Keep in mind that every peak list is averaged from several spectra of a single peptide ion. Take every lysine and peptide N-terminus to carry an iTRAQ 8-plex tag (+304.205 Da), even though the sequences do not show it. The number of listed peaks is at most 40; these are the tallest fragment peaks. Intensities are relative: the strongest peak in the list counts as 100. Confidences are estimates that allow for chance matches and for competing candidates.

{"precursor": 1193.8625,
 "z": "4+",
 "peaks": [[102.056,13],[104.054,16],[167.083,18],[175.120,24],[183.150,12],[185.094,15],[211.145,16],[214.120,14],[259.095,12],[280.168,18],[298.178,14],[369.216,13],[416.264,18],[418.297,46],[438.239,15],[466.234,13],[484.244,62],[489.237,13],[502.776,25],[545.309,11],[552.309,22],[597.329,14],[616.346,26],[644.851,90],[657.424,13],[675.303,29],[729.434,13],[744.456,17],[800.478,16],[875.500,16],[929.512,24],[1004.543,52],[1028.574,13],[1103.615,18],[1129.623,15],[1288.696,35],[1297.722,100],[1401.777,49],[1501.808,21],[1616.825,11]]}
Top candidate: IAPASMEVNALPSIADIPLYDADVQQEDGFPATVEALAEQIR (0.90)
Chemical formula: C204[13C]7H335N52[15N]O70S
Calculated monoisotopic mass: 4771.4209 Da
Share of listed intensity explained: 82%
Backbone bonds with an ion: 20 of 41
Stretches of unproven order: A2-A4, N9-A10, P12-E27, G29-F30, P31-A32, Q40-I41
Peak identities: Imm-E = 102.056; Imm-M = 104.054; internal-PS-H2O = 167.083; y1 = 175.120; internal-LP-CO = 183.150; internal-PS = 185.094; internal-LP = 211.145; internal-VN = 214.120; internal-LPS-H2O = 280.168; internal-LPS = 298.178; internal-ALPS = 369.216; y3 = 416.264; b1 = 418.297; internal-PSIAD = 484.244; internal-PLYD = 489.237; y4 = 545.309; internal-PSIADI = 597.329; y5 = 616.346; b4 = 657.424; internal-PLYDAD = 675.303; y6 = 729.434; b5 = 744.456; y7 = 800.478; b6 = 875.500; y8 = 929.512; b7 = 1004.543; y9 = 1028.574; b8 = 1103.615; y10 = 1129.623; b10 = 1288.696; y12 = 1297.722; b11 = 1401.777; y14 = 1501.808; y15 = 1616.825

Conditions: Sample from Escherichia coli. The data were collected using HCD fragmentation.